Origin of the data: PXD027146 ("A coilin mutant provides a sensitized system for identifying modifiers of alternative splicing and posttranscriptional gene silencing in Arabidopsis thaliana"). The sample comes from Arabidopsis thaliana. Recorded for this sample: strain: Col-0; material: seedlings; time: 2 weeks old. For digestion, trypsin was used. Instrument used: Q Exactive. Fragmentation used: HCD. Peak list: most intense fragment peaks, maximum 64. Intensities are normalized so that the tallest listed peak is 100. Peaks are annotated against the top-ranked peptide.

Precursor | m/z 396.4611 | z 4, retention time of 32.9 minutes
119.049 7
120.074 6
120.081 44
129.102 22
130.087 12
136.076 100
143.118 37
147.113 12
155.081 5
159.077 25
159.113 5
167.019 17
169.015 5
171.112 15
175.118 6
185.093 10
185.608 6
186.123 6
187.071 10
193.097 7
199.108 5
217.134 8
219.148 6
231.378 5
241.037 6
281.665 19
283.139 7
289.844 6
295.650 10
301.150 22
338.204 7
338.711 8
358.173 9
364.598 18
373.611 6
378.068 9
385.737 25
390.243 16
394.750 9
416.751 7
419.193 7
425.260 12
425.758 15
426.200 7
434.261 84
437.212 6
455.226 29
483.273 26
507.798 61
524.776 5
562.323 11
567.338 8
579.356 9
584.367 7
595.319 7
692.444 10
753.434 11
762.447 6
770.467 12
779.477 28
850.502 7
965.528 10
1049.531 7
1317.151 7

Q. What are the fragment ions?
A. 136.08 [imm. Y] | 455.23 [b5] | 779.48 [y6] | 483.27 [y8(2+)] | 129.10 [y1-H2O] | 301.15 [b3] | 390.24 [y6(2+)] | 425.76 [y7(2+)] | 130.09 [y1-NH3] | 147.11 [y1] | 692.44 [y5] | 965.53 [y8] | 579.36 [y4] | 850.50 [y7] | 416.75 [y7-H2O(2+)] | 283.14 [b3-H2O] | 762.45 [y6-NH3] | 186.12 [b2] | 437.21 [b5-H2O]

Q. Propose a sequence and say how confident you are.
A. GKDPGYDASLRLYK - 99%

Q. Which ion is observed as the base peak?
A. The peak at m/z 136.076 is imm. Y: the immonium ion of tyrosine.

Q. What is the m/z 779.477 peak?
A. Assignment for m/z 779.477: y6, i.e. the last 6 residues (SLRLYK), charge 1+.